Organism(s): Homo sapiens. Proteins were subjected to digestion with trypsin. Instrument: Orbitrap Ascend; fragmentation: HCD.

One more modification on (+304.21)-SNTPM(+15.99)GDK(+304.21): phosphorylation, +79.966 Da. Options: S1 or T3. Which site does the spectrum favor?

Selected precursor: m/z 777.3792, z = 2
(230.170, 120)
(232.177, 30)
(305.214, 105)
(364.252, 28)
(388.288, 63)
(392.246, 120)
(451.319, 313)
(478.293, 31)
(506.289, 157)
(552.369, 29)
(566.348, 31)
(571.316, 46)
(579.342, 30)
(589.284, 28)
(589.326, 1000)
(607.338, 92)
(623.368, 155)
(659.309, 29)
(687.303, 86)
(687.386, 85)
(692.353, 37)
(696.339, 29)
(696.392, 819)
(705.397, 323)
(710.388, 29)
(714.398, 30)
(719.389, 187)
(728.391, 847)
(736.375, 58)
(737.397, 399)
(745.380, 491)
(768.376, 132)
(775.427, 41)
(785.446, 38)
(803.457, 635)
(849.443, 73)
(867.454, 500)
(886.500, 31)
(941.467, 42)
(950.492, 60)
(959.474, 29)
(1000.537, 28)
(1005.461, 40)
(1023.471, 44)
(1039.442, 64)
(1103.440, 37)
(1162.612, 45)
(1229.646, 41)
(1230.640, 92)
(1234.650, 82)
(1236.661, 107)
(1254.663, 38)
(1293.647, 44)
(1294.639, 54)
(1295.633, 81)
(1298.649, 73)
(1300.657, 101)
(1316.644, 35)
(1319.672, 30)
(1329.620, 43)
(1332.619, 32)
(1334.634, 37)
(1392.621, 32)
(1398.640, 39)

Site assignment: T3 ((+304.21)-SNT(+79.97)PM(+15.99)GDK(+304.21)). Modification at T3 explains b1 at 392.246 and b2 at 506.289; modification at S1 does not.

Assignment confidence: high, 99%
Peaks accounted for: 589.326 b3-H3PO4, 728.391 prec-H3PO4++, 803.457 y5-CH4SO, 867.454 y5, 745.380 prec-CH4SO++, 451.319 y1, 506.289 b2, 623.368 y3, 768.376 prec-H2O++, 392.246 b1, 305.214 intact tag, 687.303 b3, 849.443 y5-H2O, 1039.442 b7-CH4SO, 950.492 y6-H3PO4, 1005.461 b7-H3PO4, 1103.440 b7, 566.348 y2, 478.293 a2, 659.309 a3, 364.252 a1